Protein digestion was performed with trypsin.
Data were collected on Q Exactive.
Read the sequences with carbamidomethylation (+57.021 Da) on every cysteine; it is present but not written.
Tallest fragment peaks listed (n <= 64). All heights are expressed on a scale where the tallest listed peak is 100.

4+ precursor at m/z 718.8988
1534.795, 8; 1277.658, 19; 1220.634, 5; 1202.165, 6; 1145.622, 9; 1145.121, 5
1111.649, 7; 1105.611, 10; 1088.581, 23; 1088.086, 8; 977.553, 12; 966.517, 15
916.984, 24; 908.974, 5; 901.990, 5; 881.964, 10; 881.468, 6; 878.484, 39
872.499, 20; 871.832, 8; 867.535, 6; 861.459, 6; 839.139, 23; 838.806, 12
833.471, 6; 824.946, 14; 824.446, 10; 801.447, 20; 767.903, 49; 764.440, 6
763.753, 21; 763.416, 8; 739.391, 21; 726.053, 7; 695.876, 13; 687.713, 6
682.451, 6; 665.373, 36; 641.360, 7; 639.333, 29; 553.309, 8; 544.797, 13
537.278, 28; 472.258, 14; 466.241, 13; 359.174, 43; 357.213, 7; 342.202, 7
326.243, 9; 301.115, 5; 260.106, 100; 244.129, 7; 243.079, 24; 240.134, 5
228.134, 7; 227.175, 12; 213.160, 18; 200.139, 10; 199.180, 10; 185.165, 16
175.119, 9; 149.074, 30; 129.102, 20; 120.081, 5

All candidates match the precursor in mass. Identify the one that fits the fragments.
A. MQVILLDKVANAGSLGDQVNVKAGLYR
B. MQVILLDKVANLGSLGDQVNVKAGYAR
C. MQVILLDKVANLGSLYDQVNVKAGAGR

B
Totals of matched b and y ions: 13 for A, 28 for B and 19 for C.

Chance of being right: 0.99
What each peak is: y1 175.12, y4 466.24, y5 537.28, y6 665.37, y7 764.44, y8 878.48, y9 977.55, y10 1105.61, y10++ 553.31, y11 1220.63, y12 1277.66, y12++ 639.33, y13++ 695.88, y14++ 739.39, y15 1534.80, y15++ 767.90, y16++ 824.45, y17++ 881.47, y18++ 916.98, y19++ 966.52, y21++ 1088.09, y22+++ 763.42, y24+++ 838.81, y25+++ 871.83, b2 260.11, b3 359.17, b4 472.26, b10 1111.65, y8-NH3 861.46, y10-NH3 1088.58, y10-NH3++ 544.80, b2-NH3 243.08, int. VI-CO 185.17, int. IL-CO 199.18, int. KA 200.14, int. VI 213.16, int. IL 227.18, int. QV 228.13, int. DK 244.13, int. GDQ 301.12, int. VIL 326.24, int. LLD 342.20, int. LDK 357.21, y22+++ iso1 763.75, y16++ iso1 824.95, y24+++ iso1 839.14, y17++ iso1 881.96